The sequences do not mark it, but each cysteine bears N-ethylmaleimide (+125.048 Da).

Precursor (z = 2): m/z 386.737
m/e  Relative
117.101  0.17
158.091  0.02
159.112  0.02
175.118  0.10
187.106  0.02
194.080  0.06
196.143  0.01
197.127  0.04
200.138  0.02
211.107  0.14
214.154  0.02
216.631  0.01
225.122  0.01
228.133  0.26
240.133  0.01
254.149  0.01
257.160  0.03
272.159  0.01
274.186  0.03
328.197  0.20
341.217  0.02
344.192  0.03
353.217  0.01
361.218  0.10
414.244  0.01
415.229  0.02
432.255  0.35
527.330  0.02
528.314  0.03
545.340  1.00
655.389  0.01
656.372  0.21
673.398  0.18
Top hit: VQLASVR [very strong]
Mods: none; Elemental formula: C33H61N11O10; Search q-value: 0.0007; Order not shown by the fragments: none
Peak assignments: 158.091 = y(1)-NH3 | 159.112 = SV-CO internal | 175.118 = y(1) | 187.106 = SV internal | 200.138 = a(2) | 211.107 = b(2)-NH3 | 216.631 = y(4)++ | 228.133 = b(2) | 254.149 = LAS-H2O internal | 257.160 = y(2)-NH3 | 272.159 = LAS internal | 274.186 = y(2) | 328.197 = y(6)-H2O++ | 341.217 = b(3) | 344.192 = y(3)-NH3 | 361.218 = y(3) | 414.244 = y(4)-H2O | 415.229 = y(4)-NH3 | 432.255 = y(4) | 527.330 = y(5)-H2O | 528.314 = y(5)-NH3 | 545.340 = y(5) | 655.389 = y(6)-H2O | 656.372 = y(6)-NH3 | 673.398 = y(6)

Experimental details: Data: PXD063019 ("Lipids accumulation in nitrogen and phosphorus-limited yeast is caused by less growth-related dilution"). The study covers Yarrowia lipolytica and Rhodotorula toruloides. The sample: strain: IFO0880; material: cells; method: label-free data-dependent acquisition, Orbitrap Fusion Lumos. Protease for the digest: trypsin. Spectra were acquired by HCD fragmentation.